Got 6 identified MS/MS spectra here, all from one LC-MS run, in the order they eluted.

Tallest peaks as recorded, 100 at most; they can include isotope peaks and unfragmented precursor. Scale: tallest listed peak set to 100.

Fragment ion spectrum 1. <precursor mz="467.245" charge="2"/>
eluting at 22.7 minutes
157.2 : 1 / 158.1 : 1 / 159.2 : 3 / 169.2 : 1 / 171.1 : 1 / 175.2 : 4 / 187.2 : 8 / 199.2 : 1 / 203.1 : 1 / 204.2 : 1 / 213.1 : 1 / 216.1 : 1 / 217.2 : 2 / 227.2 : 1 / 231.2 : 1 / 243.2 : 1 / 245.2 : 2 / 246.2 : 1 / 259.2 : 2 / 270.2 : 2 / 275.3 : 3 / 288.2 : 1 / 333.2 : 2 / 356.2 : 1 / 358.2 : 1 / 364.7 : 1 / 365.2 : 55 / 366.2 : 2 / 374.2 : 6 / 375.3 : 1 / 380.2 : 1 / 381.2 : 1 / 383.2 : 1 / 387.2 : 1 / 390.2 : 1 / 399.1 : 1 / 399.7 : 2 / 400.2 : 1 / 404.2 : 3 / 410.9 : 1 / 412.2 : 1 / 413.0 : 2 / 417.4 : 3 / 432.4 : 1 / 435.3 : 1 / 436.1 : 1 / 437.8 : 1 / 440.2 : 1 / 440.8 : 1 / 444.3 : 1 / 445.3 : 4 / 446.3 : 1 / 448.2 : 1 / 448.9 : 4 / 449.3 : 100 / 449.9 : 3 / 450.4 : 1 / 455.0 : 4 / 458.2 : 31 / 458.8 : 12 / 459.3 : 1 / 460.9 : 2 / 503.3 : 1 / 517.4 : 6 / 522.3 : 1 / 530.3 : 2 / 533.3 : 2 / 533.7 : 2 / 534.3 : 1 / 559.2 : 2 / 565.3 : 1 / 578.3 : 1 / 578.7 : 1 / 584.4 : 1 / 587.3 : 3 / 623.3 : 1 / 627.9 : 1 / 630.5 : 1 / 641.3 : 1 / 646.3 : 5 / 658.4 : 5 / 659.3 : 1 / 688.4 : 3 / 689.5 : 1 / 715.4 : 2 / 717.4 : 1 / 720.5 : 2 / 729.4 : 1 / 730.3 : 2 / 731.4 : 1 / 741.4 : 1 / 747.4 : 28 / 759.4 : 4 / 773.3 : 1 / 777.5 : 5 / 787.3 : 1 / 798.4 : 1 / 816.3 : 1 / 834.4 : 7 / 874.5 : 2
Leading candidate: VSTEIEAGK - very strong, 99%
Chemical formula: C39H68N10O16; Share of listed intensity explained: 42%; Precursor neutral mass: 932.475 Da; Residues whose order the peaks leave open: A7-K9
Peak annotations:
365.2	y7-H2O²⁺
458.2	parent-H2O²⁺
747.4	y7
187.2	b2
834.4	y8
374.2	y7²⁺
517.4	y5
646.3	y6
759.4	a8
159.2	a2
404.2	y4
275.3	y3
270.2	b3-H2O

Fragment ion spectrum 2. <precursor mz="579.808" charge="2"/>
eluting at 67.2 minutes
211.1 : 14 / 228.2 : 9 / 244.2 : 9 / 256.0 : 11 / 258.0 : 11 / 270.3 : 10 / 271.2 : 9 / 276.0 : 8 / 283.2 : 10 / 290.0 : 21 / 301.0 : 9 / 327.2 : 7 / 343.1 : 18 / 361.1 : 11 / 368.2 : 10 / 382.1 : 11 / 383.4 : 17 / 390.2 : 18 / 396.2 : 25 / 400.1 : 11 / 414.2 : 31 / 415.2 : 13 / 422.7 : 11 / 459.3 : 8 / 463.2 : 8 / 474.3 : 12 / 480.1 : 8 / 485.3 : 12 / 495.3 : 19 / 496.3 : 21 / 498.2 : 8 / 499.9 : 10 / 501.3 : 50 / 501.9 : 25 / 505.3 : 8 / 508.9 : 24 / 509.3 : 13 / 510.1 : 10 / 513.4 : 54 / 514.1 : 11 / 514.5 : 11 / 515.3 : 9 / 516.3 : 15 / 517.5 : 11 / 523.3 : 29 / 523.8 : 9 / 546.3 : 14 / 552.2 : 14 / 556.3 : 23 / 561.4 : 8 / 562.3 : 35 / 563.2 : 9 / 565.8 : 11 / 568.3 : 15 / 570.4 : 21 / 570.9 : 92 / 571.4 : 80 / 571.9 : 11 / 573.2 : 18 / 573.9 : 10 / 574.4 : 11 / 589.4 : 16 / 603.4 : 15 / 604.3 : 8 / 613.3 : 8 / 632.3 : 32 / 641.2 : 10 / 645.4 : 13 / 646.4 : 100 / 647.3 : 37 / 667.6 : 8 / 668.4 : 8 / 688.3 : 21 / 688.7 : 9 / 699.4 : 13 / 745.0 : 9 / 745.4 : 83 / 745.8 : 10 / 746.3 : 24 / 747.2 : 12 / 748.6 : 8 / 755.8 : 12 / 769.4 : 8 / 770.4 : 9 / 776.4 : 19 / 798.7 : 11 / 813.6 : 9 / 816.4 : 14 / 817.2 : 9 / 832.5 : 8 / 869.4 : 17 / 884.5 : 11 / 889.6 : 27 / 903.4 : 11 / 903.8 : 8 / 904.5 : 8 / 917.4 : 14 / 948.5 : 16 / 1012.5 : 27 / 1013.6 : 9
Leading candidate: AALSAVGDLADR - very strong, 99%
Chemical formula: C48H83N15O18; Share of listed intensity explained: 32%; Precursor neutral mass: 1157.601 Da; Residues whose order the peaks leave open: A1-S4, A10-R12
Peak annotations:
646.4	y6
570.9	parent-H2O²⁺
745.4	y7
513.4	b6
647.3	y6 isotope
414.2	b5
396.2	b5-H2O
570.4	b7
495.3	b6-H2O
343.1	b4
589.4	y5
816.4	y8
474.3	y4
361.1	y3
228.2	a3
817.2	y8 isotope
668.4	b8-NH3

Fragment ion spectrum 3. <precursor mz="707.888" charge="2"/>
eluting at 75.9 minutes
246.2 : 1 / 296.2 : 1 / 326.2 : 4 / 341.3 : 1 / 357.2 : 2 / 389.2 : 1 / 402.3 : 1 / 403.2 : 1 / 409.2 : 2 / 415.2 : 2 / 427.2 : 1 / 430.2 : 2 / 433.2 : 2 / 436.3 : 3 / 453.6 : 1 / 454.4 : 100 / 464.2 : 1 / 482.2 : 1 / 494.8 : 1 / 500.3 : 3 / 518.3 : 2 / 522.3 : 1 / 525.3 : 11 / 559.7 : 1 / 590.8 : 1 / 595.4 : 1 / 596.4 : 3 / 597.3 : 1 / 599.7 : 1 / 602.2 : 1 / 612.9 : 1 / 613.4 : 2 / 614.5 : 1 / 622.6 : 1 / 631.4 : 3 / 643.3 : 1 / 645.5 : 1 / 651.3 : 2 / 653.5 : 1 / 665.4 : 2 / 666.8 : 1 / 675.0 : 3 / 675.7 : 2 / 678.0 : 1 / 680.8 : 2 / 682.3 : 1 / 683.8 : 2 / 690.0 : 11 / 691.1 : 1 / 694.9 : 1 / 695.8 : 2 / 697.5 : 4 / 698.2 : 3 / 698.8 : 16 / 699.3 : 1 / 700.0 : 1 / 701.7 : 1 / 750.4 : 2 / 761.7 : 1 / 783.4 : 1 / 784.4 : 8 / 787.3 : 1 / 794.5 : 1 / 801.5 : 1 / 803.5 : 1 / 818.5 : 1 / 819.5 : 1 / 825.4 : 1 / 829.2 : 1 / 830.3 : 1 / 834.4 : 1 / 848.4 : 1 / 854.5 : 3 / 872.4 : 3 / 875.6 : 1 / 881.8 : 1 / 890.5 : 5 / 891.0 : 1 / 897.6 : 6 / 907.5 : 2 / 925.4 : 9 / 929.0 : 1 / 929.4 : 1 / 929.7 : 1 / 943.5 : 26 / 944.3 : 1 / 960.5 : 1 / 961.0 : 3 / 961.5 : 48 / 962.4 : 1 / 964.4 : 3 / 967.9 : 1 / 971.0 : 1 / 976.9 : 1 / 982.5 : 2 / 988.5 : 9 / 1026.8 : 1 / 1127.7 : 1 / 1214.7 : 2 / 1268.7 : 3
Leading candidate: SLSTEISTAAPPLK - very strong, 99%
Chemical formula: C62H107N15O22; Share of listed intensity explained: 66%; Precursor neutral mass: 1413.761 Da; Residues whose order the peaks leave open: S1-E5, P11-L13
Peak annotations:
454.4	y4
961.5	b10
943.5	b10-H2O
698.8	parent-H2O²⁺
525.3	y5
784.4	y8
897.6	y9
890.5	b9
697.5	y7
1268.7	b13
436.3	y4-H2O
631.4	b6
872.4	b9-H2O
500.3	b5-H2O
596.4	y6
518.3	b5
613.4	b6-H2O
962.4	b10 isotope
944.3	b10-H2O isotope
614.5	b6-H2O isotope
597.3	y6 isotope

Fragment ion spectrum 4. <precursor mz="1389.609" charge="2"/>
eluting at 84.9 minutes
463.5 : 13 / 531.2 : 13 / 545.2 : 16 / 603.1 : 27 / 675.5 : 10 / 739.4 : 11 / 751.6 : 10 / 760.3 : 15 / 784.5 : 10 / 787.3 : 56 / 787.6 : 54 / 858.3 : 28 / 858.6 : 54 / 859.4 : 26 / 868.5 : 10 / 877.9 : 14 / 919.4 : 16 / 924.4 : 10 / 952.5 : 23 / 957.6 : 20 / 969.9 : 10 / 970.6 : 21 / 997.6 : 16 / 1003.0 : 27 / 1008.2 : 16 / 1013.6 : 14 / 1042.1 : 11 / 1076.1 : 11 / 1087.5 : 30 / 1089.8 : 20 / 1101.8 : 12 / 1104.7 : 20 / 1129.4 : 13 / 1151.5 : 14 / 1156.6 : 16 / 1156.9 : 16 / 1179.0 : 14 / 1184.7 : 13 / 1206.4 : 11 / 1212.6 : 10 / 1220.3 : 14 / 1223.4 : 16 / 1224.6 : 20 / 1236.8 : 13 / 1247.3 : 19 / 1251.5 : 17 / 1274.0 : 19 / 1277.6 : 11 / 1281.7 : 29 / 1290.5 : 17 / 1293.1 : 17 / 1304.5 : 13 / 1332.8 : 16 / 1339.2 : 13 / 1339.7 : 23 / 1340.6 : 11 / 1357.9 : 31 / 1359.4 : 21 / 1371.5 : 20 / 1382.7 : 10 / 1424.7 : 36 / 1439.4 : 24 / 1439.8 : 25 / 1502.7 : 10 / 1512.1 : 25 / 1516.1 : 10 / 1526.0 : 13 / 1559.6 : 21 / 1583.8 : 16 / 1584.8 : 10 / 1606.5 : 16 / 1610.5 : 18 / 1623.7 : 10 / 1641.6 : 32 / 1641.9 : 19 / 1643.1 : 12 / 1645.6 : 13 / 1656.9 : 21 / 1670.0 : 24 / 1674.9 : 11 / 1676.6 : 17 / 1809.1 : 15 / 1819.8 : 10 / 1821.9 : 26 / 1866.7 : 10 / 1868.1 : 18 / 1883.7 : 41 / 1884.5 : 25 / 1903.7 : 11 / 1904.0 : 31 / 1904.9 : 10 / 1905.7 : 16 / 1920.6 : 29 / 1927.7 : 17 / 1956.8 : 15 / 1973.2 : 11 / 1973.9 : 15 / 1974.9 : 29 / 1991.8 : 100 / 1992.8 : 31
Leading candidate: IYGELVGYGANSDGYDM[Oxidation]VAPSGEGGQR - very strong, 99%
Chemical formula: C118H176N32O44S; Share of listed intensity explained: 31%; Precursor neutral mass: 2777.203 Da; Residues whose order the peaks leave open: I1-Y2, G3-Y8, A10-N11, D16-M17, P20-S21, G22-R27
Peak annotations:
1991.8	b19
787.3	y8
858.6	y9
1883.7	y19
1641.6	y16
1992.8	b19 isotope
1920.6	b18
603.1	y6
859.4	y9 isotope
1884.5	y19 isotope
1439.4	y14
952.5	b9
1559.6	b15
1224.6	b12
957.6	y10
1251.5	y25²⁺
1903.7	b18-NH3
1206.4	b12-H2O
1382.7	y13
1866.7	y19-NH3
924.4	a9

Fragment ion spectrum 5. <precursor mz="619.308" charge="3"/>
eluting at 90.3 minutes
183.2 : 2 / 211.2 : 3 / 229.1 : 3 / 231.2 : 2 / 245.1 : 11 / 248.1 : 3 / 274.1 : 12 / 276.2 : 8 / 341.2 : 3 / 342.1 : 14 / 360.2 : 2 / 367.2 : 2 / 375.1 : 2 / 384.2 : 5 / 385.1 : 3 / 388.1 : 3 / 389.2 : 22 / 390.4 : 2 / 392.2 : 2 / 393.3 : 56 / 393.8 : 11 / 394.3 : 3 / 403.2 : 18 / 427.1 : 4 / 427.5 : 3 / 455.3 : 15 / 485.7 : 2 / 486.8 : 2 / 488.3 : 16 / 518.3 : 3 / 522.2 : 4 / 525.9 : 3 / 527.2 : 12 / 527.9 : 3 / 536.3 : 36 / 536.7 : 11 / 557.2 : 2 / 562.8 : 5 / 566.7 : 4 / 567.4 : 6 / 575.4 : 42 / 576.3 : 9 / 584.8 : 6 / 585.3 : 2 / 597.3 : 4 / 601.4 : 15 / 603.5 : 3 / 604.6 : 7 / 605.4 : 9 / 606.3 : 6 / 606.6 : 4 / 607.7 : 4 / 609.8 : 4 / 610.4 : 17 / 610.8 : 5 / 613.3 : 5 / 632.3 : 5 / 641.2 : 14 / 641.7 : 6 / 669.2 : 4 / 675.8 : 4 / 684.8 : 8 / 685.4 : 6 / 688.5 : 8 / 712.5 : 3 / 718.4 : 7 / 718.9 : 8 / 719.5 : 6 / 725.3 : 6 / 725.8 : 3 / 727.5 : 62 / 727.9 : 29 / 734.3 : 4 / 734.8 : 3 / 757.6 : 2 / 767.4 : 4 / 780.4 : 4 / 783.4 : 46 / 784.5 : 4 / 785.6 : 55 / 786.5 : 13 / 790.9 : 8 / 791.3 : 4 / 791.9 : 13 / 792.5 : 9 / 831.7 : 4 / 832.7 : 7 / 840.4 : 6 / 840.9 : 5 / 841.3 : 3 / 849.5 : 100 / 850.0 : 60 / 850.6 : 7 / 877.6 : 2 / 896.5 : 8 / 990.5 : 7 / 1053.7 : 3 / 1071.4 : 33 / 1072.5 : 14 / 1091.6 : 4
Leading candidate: SADEPADHFTPLSVLTR - very strong, 99%
Chemical formula: C81H126N22O28; Share of listed intensity explained: 53%; Precursor neutral mass: 1854.902 Da; Residues whose order the peaks leave open: S1-A2, P5-T10, T16-R17
Peak annotations:
849.5	y15²⁺
727.5	y13²⁺
393.3	y7²⁺
785.6	y7
575.4	y5
536.3	b10²⁺
1071.4	b10
389.2	y3
403.2	b4
488.3	y4
1072.5	b10 isotope
641.2	b12²⁺
786.5	y7 isotope
791.9	y14²⁺
527.2	b10-H2O²⁺
274.1	b3
245.1	y4²⁺
576.3	y5 isotope
688.5	y6
790.9	b15²⁺
684.8	b13²⁺
276.2	y2
390.4	y3 isotope

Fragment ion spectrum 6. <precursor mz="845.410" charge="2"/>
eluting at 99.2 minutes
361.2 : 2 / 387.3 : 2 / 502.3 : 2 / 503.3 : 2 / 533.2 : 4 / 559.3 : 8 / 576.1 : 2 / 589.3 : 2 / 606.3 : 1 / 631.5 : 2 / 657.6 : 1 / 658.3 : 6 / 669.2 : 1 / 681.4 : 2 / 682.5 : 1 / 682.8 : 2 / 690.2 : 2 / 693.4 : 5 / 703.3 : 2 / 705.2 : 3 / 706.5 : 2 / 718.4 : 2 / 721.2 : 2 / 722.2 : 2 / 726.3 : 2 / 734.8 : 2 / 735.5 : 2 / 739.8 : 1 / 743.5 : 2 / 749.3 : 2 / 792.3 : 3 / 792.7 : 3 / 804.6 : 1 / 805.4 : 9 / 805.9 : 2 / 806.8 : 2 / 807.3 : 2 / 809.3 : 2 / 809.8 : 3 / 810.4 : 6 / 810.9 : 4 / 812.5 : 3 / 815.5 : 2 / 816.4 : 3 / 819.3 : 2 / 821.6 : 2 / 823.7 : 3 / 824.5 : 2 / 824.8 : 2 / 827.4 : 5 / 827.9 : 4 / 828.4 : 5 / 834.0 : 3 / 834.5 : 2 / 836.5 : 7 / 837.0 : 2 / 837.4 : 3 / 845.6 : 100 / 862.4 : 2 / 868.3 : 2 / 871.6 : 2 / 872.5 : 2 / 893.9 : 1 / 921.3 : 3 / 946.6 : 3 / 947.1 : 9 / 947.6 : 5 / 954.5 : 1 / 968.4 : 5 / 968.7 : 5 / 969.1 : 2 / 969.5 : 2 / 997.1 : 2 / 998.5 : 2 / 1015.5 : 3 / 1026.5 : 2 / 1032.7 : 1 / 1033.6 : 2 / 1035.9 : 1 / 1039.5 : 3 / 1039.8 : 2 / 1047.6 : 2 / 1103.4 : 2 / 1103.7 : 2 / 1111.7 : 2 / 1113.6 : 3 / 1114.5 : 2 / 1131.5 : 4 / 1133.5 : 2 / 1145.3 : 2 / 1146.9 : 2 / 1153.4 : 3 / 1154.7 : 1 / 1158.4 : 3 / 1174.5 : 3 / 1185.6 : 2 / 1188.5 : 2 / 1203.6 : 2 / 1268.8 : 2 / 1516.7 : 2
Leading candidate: SSTFNNAYFVGDLVR - very strong, 99%
Chemical formula: C76H112N20O24; Share of listed intensity explained: 15%; Precursor neutral mass: 1688.805 Da; Residues whose order the peaks leave open: S1-N5, L13-R15
Peak annotations:
805.4	y7
559.3	y5
836.5	parent-H2O²⁺
658.3	y6
968.4	y8
1131.5	b10
1039.5	y9
1153.4	y10
868.3	b8-NH3
722.2	b7
1188.5	b11
387.3	y3
502.3	y4

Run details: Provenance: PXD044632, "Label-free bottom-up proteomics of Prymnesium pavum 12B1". This sample is of Prymnesium parvum origin. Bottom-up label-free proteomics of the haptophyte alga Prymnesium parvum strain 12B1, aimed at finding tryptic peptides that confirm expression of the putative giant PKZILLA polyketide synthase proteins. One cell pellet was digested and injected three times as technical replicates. Lyophilized cells lysed in urea/SDS buffer, sonicated, reduced (DTT), alkylated (IAA), trypsin digested; nanoLC C18 (150 mm) 183-min gradient, Orbitrap Fusion positive mode, data-dependent HCD with ion-trap MS2. Recorded for this sample: strain: 12B1; material: lyophilized cell pellet; extract: tryptic peptides (urea/SDS lysate). Protein cleavage by trypsin. The peptide ions were fragmented by CID; the mass spectrometer was Orbitrap Fusion. Expect fragment mass errors of up to 0.5 m/z.